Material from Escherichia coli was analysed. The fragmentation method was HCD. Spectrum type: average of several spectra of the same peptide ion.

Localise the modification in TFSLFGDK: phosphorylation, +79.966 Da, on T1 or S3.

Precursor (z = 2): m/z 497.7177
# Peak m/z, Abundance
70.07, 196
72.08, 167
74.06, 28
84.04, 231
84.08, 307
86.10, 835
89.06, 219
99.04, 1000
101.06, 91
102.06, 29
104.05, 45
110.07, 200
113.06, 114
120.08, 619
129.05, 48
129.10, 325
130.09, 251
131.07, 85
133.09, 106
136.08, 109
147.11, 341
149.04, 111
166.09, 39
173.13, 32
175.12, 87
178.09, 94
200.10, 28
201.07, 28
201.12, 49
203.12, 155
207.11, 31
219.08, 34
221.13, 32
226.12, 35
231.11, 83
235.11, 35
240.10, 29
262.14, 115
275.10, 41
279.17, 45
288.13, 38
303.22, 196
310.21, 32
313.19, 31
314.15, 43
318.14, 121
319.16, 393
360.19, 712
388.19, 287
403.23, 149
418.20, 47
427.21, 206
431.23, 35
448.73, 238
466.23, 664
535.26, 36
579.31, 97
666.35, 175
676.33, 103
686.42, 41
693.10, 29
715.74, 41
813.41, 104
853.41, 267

T1, not S3, is consistent with y6 at 666.35 and y7 at 813.41. With the modification at T1, the peptide reads T[Phospho]FSLFGDK.

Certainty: very strong, 99%
Peak identities:
147.11 → y1
262.14 → y2
319.16 → y3
466.23 → y4
579.31 → y5
666.35 → y6
813.41 → y7
129.10 → y1-H2O
130.09 → y1-NH3
231.11 → b2-H3PO4
318.14 → b3-H3PO4
431.23 → b4-H3PO4
448.73 → precursor-H3PO4^2+
84.08 → K-NH3 immonium
86.10 → L/I immonium
120.08 → F immonium